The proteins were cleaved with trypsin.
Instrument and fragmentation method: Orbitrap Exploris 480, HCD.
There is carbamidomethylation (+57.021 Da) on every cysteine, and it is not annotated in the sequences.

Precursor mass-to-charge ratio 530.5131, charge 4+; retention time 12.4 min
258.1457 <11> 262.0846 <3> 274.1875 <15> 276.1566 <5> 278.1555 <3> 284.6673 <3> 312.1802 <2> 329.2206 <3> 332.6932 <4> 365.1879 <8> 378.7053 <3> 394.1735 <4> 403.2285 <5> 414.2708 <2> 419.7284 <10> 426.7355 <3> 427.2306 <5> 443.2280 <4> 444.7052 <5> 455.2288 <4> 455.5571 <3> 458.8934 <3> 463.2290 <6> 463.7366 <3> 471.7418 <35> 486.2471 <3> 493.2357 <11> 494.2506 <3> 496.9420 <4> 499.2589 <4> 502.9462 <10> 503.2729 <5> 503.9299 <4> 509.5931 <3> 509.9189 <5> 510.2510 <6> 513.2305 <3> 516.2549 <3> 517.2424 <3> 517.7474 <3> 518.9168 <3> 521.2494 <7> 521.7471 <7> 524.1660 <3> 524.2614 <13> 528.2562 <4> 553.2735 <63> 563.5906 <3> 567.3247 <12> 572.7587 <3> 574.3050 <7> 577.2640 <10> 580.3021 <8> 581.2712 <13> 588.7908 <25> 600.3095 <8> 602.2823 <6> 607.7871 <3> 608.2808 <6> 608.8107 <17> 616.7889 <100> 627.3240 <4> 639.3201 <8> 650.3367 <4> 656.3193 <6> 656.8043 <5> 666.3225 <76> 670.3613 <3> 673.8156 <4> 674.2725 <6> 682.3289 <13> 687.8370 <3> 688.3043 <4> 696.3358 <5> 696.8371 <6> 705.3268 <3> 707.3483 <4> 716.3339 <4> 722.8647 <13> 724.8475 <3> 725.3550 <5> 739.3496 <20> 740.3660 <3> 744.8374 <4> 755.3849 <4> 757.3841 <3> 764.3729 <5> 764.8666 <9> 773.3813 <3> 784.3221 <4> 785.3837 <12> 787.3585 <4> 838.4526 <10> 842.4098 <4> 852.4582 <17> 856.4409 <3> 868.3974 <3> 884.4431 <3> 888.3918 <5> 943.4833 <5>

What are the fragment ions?
- y6, 600.3095
- y7^2+, 378.7053
- y8^2+, 443.2280
- y9^2+, 471.7418
- y10^2+, 553.2735
- y11^2+, 588.7908
- y12^2+, 639.3201
- y13^2+, 696.3358
- y14^2+, 724.8475
- y15^2+, 773.3813
- b4, 414.2708
- b5, 574.3050
- b8, 842.4098
- b9, 943.4833
- b13^2+, 682.3289
- y13-NH3^2+, 687.8370
- y14-NH3^2+, 716.3339
- y15-H2O^2+, 764.3729
- y15-NH3^2+, 764.8666
- b9-H2O^2+, 463.2290
- b13-NH3^2+, 673.8156
- y13^2+ isotope, 696.8371
- y14^2+ isotope, 725.3550

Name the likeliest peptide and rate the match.
AKLTCPGNTAYGERPPSGSR
Conf.: high, 99%
Other candidates: -

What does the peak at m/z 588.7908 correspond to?
The peak at m/z 588.7908 is y11^2+: the last 11 residues (AYGERPPSGSR), charge 2+.

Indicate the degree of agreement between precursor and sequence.
The m/z calculates to 530.5142, so the error is -2.0 ppm.

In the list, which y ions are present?
y6, y7, y8, y9, y10, y11, y12, y13, y14 and y15.

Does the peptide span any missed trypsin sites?
n = 1; after K2.